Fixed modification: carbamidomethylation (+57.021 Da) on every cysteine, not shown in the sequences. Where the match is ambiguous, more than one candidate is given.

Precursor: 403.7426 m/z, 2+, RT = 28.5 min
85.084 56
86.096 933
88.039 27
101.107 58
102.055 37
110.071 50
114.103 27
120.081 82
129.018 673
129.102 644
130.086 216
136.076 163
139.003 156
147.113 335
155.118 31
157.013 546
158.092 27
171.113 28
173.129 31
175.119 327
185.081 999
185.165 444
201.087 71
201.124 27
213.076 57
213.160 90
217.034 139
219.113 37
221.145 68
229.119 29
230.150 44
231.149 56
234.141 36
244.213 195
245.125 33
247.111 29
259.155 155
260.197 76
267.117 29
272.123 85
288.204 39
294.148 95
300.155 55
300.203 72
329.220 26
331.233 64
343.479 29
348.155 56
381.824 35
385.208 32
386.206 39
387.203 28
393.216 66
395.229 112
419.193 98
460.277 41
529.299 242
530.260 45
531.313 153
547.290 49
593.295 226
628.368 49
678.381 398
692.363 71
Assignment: KFAEALK
P(correct): 0.99
Alternatives: -
Elemental formula: C38H63N9O10
Calculated monoisotopic mass: 805.4698 Da
Error: +1.1 ppm
Intensity explained: 38%
Bonds covered: 6 of 6
Measured neutral mass: 805.471 Da
Residues the ladder does not order: none
Fragment annotation: imm(L/I) at 86.096 | y1-H2O at 129.102 | y6 at 678.381 | y1 at 147.113 | y1-NH3 at 130.086 | y5 at 531.313 | precursor-NH3^2+ at 395.229 | internal FAEA at 419.193 | internal AEA at 272.123 | imm(F) at 120.081 | y2 at 260.197 | y3 at 331.233 | a1 at 101.107 | internal FAE at 348.155 | b5 at 547.290 | b5-NH3 at 530.260 | y4 at 460.277 | imm(E) at 102.055 | internal AEAL at 385.208

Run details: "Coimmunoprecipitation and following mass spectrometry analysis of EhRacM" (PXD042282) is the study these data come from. organism=Entamoeba histolytica HM-1:IMSS. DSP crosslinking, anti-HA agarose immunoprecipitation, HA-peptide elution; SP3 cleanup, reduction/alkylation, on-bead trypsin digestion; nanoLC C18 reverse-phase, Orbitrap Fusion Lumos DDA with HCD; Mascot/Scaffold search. Sample conditions: strain: HM-1:IMSS; material: trophozoites; genotype: empty vector (pEhEx-HA mock); treatment: DSP crosslinking; medium: BIS medium; extract: anti-HA co-immunoprecipitation eluate. Proteins were digested with trypsin. Which instrument? Orbitrap Fusion Lumos.